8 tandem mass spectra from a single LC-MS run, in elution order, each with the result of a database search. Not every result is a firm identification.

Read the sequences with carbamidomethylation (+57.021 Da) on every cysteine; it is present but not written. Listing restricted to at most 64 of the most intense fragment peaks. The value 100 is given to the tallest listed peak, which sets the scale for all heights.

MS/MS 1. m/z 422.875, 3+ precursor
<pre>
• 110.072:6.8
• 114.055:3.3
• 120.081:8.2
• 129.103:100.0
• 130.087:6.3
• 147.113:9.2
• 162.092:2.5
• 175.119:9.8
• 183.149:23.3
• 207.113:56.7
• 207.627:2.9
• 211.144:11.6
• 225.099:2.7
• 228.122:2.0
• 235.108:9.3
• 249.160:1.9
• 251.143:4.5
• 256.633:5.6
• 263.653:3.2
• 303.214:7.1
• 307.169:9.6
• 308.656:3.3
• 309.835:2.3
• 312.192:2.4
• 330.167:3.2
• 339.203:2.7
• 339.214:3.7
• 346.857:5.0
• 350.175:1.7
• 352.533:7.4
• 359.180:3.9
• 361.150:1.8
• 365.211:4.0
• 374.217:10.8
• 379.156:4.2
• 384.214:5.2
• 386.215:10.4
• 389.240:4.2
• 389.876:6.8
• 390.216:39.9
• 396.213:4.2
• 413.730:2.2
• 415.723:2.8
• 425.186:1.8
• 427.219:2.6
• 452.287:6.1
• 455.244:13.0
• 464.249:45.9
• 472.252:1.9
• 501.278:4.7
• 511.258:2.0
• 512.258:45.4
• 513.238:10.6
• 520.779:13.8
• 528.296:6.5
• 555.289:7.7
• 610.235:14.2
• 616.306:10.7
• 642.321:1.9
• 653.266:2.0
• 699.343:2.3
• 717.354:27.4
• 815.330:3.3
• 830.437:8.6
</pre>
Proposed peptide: (ac)-AKPLTDS(ph)EKR (99%)
Protein: Glycogen phosphorylase, brain form (PYGB, P11216)
Protein positions: 2-11
Taxon: Homo sapiens
Neutral mass: 1265.603 Da
Annotation: 114.06 = b1, 175.12 = y1, 207.63 = y3-18(2+), 251.14 = y4-98(2+), 303.21 = y2, 308.66 = y5-98(2+), 312.19 = int. PLT, 330.17 = int. LTD, 339.20 = b3, 359.18 = y6-98(2+), 390.22 = prec-98(3+), 415.72 = y7-98(2+), 427.22 = int. PLTD, 452.29 = b4, 464.25 = y8-98(2+), 501.28 = y4-98, 513.24 = y8(2+), 528.30 = y9-98(2+), 616.31 = y5-98, 717.35 = y6-98, 815.33 = y6, 830.44 = y7-98

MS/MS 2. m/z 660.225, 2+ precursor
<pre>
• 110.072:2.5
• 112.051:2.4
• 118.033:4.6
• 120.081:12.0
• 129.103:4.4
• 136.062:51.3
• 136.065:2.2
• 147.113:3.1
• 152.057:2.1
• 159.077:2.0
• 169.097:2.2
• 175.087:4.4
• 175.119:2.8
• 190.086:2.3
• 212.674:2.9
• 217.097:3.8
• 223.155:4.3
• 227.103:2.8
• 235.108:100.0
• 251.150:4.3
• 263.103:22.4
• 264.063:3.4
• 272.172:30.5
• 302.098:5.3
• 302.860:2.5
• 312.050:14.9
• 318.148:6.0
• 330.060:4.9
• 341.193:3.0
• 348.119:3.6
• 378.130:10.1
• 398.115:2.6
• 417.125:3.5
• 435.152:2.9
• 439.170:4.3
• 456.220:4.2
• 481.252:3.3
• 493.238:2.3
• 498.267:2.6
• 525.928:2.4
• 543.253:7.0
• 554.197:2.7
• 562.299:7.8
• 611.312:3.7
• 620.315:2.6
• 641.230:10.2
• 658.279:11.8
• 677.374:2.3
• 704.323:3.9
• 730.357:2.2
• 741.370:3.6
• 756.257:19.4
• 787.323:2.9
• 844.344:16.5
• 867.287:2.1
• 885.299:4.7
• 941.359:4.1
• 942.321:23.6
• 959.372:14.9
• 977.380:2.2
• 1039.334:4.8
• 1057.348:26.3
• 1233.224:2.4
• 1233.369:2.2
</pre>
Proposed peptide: DFDGEDSDS(ph)PR (99%)
Protein: Serine/threonine-protein kinase MRCK alpha (CDC42BPA, Q5VT25)
Protein positions: 1685-1695
Taxon: Homo sapiens
Neutral mass: 1318.435 Da
Annotation: 120.08 = immonium F, 175.12 = y1, 235.11 = a2, 263.10 = b2, 272.17 = y2, 302.10 = int. DGE, 341.19 = y3-98, 378.13 = b3, 417.13 = int. DGED, 435.15 = b4, 439.17 = y3, 456.22 = y4-98, 543.25 = y5-98, 554.20 = y4, 641.23 = y5, 658.28 = y6-98, 756.26 = y6, 787.32 = y7-98, 844.34 = y8-98, 867.29 = y7-18, 885.30 = y7, 942.32 = y8, 959.37 = y9-98, 1039.33 = y9-18, 1057.35 = y9

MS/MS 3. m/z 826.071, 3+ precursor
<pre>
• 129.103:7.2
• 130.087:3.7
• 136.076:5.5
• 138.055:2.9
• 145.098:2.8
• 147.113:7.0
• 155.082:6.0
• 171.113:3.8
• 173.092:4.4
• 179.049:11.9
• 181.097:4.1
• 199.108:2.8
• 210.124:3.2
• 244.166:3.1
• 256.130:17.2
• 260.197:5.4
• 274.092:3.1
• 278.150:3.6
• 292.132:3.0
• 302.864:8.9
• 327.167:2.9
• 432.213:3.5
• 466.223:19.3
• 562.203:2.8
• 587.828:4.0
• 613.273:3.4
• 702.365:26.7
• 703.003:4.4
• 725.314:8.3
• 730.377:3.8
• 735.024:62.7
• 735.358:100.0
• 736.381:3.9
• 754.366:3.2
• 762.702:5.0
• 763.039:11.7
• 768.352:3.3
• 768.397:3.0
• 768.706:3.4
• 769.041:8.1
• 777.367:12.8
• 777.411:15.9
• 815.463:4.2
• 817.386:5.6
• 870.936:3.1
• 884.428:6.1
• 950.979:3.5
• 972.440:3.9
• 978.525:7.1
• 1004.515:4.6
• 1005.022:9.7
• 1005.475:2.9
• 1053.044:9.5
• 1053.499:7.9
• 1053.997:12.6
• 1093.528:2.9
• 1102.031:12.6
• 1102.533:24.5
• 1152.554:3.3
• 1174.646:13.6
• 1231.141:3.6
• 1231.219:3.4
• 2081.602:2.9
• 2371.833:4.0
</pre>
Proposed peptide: ATTPPNQGRPDS(ph)PVYANLQELK (90%)
Protein: Rho GTPase-activating protein 12 (ARHGAP12, Q8IWW6)
Protein positions: 229-250
Taxon: Homo sapiens
Neutral mass: 2475.191 Da
Annotation: 129.10 = y1-18, 130.09 = y1-17, 136.08 = immonium Y, 145.10 = a2, 147.11 = y1, 155.08 = b2-18, 173.09 = b2, 256.13 = b3-18, 260.20 = y2, 587.83 = y10(2+), 735.02 = y19(3+), 735.36 = y19(3+) isotope, 768.71 = y20(3+), 769.04 = y20(3+) isotope, 777.37 = y13(2+), 815.46 = y7, 978.53 = y8, 1004.52 = y18-98(2+), 1005.02 = y18-98(2+) isotope, 1053.04 = y19-98(2+), 1053.50 = y18(2+), 1054.00 = y18(2+) isotope, 1093.53 = y19-17(2+), 1102.03 = y19(2+), 1102.53 = y19(2+) isotope, 1152.55 = y20(2+), 1174.65 = y10

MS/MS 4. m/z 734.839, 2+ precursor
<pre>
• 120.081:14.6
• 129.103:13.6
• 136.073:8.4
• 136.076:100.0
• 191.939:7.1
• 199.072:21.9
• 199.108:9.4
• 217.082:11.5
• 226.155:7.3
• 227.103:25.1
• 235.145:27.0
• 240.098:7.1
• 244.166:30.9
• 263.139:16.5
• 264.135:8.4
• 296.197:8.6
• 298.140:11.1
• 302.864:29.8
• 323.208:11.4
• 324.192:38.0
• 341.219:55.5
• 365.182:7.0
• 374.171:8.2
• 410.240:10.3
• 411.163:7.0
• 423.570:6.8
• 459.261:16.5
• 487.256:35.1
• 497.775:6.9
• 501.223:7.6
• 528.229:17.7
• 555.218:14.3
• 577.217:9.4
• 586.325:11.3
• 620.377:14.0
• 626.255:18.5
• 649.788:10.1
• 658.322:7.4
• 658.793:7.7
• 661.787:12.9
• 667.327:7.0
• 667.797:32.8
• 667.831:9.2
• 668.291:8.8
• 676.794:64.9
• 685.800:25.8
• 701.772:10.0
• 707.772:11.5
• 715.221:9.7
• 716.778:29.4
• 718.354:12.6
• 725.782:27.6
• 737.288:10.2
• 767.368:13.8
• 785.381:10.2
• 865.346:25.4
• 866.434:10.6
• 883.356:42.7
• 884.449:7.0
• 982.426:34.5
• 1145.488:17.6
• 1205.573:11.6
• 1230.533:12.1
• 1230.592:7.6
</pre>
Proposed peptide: (pyro)-QLVYVEQAGSS(ph)PK (98%)
Protein: Rho GTPase-activating protein 39 (ARHGAP39, Q9C0H5)
Protein positions: 397-409
Taxon: Homo sapiens
Neutral mass: 1467.663 Da
Annotation: 129.10 = y1-18, 136.08 = immonium Y, 226.16 = y2-18, 244.17 = y2, 296.20 = a3, 324.19 = b3, 411.16 = y3, 459.26 = a4, 487.26 = b4, 555.22 = y5, 586.33 = b5, 626.26 = y6, 737.29 = y7-17, 785.38 = y8-98, 865.35 = y8-18, 883.36 = y8, 884.45 = y9-98, 982.43 = y9, 1145.49 = y10

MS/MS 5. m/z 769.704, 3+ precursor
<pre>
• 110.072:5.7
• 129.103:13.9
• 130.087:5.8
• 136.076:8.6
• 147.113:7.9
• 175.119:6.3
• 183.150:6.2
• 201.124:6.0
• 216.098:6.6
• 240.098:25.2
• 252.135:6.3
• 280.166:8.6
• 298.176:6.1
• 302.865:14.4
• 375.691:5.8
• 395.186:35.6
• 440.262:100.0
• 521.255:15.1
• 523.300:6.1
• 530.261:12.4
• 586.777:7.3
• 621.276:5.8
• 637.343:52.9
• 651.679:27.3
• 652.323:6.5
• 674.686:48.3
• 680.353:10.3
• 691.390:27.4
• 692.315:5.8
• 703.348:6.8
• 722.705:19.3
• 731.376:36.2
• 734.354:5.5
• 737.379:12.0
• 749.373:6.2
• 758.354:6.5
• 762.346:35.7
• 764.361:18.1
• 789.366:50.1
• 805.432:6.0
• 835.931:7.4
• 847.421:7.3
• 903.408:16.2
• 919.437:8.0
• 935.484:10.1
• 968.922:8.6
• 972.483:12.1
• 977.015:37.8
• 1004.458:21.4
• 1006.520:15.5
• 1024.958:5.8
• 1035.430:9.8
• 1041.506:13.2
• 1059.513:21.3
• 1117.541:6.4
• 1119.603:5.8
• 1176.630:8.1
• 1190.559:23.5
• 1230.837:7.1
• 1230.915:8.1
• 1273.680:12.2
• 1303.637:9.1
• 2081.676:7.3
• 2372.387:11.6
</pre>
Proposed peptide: KSDCTGLPLSMLTNPAT(ph)PPAR (99%)
Protein: PiggyBac transposable element-derived protein 5 (PGBD5, Q8N414)
Protein positions: 370-390
Taxon: Homo sapiens
Neutral mass: 2306.090 Da
Annotation: 175.12 = y1, 201.12 = int. LS, 216.10 = int. TN, 280.17 = int. PLS-18, 298.18 = int. PLS, 395.19 = y7(2+), 440.26 = y4, 521.26 = b10-18(2+), 523.30 = y5-98, 530.26 = b10(2+), 586.78 = b11-18(2+), 621.28 = y5, 652.32 = b12(2+), 691.39 = y7-98, 692.32 = y6, 734.35 = a7, 762.35 = b7, 789.37 = y7, 805.43 = y8-98, 903.41 = y8, 972.48 = b9, 1004.46 = y9, 1041.51 = b10-18, 1059.51 = b10, 1117.54 = y10, 1190.56 = b11, 1303.64 = b12

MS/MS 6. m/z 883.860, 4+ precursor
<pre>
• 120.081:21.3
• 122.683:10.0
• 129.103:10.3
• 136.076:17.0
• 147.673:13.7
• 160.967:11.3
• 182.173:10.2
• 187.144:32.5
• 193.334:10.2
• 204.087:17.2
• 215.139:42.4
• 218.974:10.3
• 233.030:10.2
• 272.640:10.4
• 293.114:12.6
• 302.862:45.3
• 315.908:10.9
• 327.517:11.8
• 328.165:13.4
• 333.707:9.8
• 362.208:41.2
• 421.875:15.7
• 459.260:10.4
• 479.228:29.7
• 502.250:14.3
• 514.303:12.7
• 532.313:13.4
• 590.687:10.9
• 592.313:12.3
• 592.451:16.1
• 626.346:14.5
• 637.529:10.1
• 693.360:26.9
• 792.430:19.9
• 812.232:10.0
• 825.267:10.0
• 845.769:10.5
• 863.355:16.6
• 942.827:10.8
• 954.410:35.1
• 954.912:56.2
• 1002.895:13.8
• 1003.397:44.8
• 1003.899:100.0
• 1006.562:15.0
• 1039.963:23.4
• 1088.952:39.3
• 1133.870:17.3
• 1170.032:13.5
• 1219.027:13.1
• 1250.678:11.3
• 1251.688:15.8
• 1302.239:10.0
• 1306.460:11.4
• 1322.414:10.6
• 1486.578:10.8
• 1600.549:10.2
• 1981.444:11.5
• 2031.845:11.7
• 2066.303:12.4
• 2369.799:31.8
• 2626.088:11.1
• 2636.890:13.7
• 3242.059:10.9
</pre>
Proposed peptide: YEQDS(ph)GHDSGSEDACFDSSQPFTLVTIGM(ox)QK (15%); or YEQDSGHDS(ph)GSEDACFDSSQPFTLVTIGM(ox)QK (15%); or YEQDSGHDSGS(ph)EDACFDSSQPFTLVTIGM(ox)QK (10%); or YEQDSGHDSGSEDACFDSS(ph)QPFTLVTIGM(ox)QK (10%)
Positional isomers that this scan does not fully resolve.
Neutral mass: 3531.411 Da
Annotation (first sequence): 120.08 = immonium F, 129.10 = y1-18, 136.08 = immonium Y, 293.11 = b2, 479.23 = y4, 592.31 = y5, 693.36 = y6, 792.43 = y7, 1006.56 = y9, 1250.68 = y11, 1251.69 = y11 isotope

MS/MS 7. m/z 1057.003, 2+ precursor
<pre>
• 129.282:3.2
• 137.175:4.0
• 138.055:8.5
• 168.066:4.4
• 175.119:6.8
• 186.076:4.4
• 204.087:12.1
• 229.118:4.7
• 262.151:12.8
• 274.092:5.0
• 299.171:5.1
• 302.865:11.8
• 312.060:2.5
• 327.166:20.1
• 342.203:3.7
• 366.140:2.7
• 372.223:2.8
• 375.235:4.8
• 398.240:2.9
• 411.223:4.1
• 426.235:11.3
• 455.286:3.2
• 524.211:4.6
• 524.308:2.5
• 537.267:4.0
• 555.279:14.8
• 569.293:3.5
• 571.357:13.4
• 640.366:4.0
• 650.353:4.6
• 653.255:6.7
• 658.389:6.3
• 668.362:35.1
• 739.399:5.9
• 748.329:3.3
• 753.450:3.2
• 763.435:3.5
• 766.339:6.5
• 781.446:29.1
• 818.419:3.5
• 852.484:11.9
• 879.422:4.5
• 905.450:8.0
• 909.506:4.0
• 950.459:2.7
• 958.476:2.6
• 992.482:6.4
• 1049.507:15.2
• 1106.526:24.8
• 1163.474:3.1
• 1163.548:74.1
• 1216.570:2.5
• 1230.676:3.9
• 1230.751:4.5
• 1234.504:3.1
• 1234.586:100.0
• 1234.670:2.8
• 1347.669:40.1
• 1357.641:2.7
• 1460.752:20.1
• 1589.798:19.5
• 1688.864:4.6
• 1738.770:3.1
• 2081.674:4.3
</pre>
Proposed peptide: SGS(ph)IVELIAGGGSSCSPVLSR (55%); or S(ph)GSIVELIAGGGSSCSPVLSR (45%)
Positional isomers that this scan does not fully resolve.
Protein: Huntingtin (HTT, P42858)
Protein positions: 417-437
Taxon: Homo sapiens
Neutral mass: 2111.991 Da
Annotation (first sequence): 175.12 = y1, 229.12 = int. VE, 262.15 = y2, 299.17 = int. IAGG, 312.06 = b3, 327.17 = b4-98, 342.20 = int. IVE, 375.24 = y3, 426.24 = b5-98, 455.29 = int. IVEL, 524.21 = b5, 555.28 = b6-98, 571.36 = y5, 653.26 = b6, 658.39 = y6, 668.36 = b7-98, 748.33 = b7-18, 766.34 = b7, 781.45 = b8-98, 818.42 = y7, 852.48 = b9-98, 879.42 = b8, 905.45 = y8, 909.51 = b10-98, 950.46 = b9, 992.48 = y9, 1049.51 = y10, 1106.53 = y11, 1163.55 = y12, 1216.57 = y13-18, 1234.59 = y13, 1347.67 = y14, 1357.64 = b15-98, 1460.75 = y15, 1589.80 = y16, 1688.86 = y17, 1738.77 = b18

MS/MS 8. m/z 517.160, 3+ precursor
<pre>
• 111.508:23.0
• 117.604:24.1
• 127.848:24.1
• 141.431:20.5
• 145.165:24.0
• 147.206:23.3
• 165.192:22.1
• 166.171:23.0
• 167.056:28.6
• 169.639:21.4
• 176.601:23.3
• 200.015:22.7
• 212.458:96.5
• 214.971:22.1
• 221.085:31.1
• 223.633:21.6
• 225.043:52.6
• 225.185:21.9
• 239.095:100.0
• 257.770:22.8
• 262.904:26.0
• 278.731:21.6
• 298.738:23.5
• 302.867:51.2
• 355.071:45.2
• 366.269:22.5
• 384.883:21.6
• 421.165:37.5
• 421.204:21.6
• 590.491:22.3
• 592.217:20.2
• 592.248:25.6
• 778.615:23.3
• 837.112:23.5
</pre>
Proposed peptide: DSSSTNLES(ph)M(ox)DTS(ph) (15%); or DSSSTNLES(ph)M(ox)DT(ph)S (10%); or DSSSTNLESM(ox)DT(ph)S(ph) (5%)
Positional isomers that this scan does not fully resolve.
Neutral mass: 1548.458 Da
Annotation (first sequence): 592.22 = b6

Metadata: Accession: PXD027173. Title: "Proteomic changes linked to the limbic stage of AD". The sample was taken from Homo sapiens. Experimental condition: material: brain tissue, entorhinal cortex; clinical group: Alzheimer's disease (Braak stage III-IV); extract: Fe(III)-IMAC phosphopeptide enrichment. Digested with trypsin. Data were collected with HCD fragmentation on Q Exactive HF.